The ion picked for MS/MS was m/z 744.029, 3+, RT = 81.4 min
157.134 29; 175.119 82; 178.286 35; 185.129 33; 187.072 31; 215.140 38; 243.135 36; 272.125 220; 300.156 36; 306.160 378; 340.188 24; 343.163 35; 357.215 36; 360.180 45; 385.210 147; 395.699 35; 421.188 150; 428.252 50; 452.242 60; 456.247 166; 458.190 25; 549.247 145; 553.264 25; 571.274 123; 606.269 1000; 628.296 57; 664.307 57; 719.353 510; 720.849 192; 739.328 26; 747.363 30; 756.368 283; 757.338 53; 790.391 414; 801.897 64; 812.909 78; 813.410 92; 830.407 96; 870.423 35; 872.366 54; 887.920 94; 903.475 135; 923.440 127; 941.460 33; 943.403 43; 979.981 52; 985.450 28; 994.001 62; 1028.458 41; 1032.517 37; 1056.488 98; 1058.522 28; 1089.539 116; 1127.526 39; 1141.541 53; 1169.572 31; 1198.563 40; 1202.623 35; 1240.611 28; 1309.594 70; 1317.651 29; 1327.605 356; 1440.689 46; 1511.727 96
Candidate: GDVLADGPSTDLGELALGQN(deam)MR (confident, 99%)
PTMs: deamidation on N20
Formula: C92H152N26O36S
Theoretical neutral mass: 2229.0583 Da
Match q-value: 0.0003
Species: Escherichia coli
Measured neutral mass: 2229.065 Da
Ion assignments:
157.134 29 int(LA-CO); 175.119 82 y1+; 178.286 35 ?; 185.129 33 int(LA); 187.072 31 int(AD); 215.140 38 int(EL-CO); 243.135 36 int(EL); 272.125 220 b3+; 300.156 36 int(LAD); 306.160 378 y2+; 340.188 24 ?; 343.163 35 int(GPST); 357.215 36 a4+; 360.180 45 y6++; 385.210 147 b4+; 395.699 35 y7++; 421.188 150 y3+; 428.252 50 a5+; 452.242 60 y8++; 456.247 166 b5+; 458.190 25 ?; 549.247 145 y4+; 553.264 25 b6-H2O+; 571.274 123 b6+; 606.269 1000 y5+; 628.296 57 b7+; 664.307 57 ?; 719.353 510 y6+; 720.849 192 ?; 739.328 26 ?; 747.363 30 ?; 756.368 283 ?; 757.338 53 ?; 790.391 414 y7+; 801.897 64 y15++; 812.909 78 ?; 813.410 92 ?; 830.407 96 y16++; 870.423 35 ?; 872.366 54 ?; 887.920 94 y17++; 903.475 135 y8+; 923.440 127 y18++; 941.460 33 ?; 943.403 43 ?; 979.981 52 y19++; 985.450 28 ?; 994.001 62 ?; 1028.458 41 b11+; 1032.517 37 y9+; 1056.488 98 ?; 1058.522 28 ?; 1089.539 116 y10+; 1127.526 39 ?; 1141.541 53 b12+; 1169.572 31 ?; 1198.563 40 b13+; 1202.623 35 y11+; 1240.611 28 ?; 1309.594 70 b14-H2O+; 1317.651 29 y12+; 1327.605 356 b14+; 1440.689 46 b15+; 1511.727 96 b16+

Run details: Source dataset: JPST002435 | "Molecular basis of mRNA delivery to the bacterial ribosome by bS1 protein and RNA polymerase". Sample from Escherichia coli. Recorded for this sample: fraction: peptide SEC fraction 8. The protease used was trypsin. MS2 spectra: HCD, acquired on Orbitrap Fusion Lumos.